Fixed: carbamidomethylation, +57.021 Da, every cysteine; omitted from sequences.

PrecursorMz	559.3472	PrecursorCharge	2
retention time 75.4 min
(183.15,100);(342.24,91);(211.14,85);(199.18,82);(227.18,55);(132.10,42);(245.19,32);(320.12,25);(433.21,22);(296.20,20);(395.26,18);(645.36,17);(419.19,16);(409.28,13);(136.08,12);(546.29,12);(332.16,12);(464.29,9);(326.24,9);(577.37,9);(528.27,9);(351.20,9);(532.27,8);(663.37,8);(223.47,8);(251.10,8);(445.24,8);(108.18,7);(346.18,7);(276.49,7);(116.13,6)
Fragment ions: 132.10 = y1 +L, 245.19 = y2 +L, 342.24 = y3 +P, 227.18 = b2 +LI, 326.24 = b3 +V, 663.37 = b6 +SYS, 395.26 = b4-H2O, 645.36 = b6-H2O, 199.18 = a2, 183.15 = int(IP-CO), 211.14 = int(IP), 251.10 = int(SY), 136.08 = imm. Y
Likeliest peptide: LIVSYSIPLL - secure
Elemental formula: C55H92N10O14
Calculated mass: 1116.6794 Da
Precursor error: +0.4 ppm
Intensity explained: 73%
Cleavages seen: 6 of 9
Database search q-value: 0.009
Measured neutral mass: 1116.680 Da

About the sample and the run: For digestion, trypsin was used.